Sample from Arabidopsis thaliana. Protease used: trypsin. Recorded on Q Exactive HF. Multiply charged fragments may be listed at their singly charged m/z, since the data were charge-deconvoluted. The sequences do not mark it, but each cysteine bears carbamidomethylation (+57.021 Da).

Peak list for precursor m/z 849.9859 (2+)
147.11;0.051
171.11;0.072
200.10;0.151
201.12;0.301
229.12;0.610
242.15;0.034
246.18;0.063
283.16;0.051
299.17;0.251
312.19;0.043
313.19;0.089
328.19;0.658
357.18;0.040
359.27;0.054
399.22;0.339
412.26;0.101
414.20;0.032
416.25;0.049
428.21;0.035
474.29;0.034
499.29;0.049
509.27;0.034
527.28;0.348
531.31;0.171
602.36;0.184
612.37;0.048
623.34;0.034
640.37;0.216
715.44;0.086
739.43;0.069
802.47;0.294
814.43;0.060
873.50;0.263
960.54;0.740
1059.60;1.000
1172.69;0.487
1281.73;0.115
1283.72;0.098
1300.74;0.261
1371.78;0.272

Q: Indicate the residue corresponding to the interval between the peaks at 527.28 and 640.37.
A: It works out to 113.09, which fits leucine or isoleucine (L/I) (residue mass 113.08).

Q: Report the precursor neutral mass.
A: 1697.957 Da. Working: subtract the proton mass 1.00728 from the m/z, then multiply by 2.

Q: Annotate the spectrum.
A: 147.11 = y1 | 246.18 = y2 | 359.27 = y3 | 474.29 = y4 | 531.31 = y5 | 602.36 = y6 | 715.44 = y7 | 802.47 = y8 | 873.50 = y9 | 960.54 = y10 | 1059.60 = y11 | 1172.69 = y12 | 1300.74 = y13 | 1371.78 = y14 | 229.12 = b2 | 328.19 = b3 | 399.22 = b4 | 527.28 = b5 | 640.37 = b6 | 739.43 = b7 | 1283.72 = y13-NH3 | 509.27 = b5-H2O | 623.34 = b6-NH3 | 201.12 = a2 | 499.29 = a5 | 612.37 = a6 | 171.11 = internal-VA | 200.10 = internal-AQ | 242.15 = internal-QI | 299.17 = internal-VAQ | 313.19 = internal-AQI | 357.18 = internal-IAGD | 412.26 = internal-IVAQ

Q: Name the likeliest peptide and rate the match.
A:
1. DIVAQIVSASIAGDIVK (prob. 99%)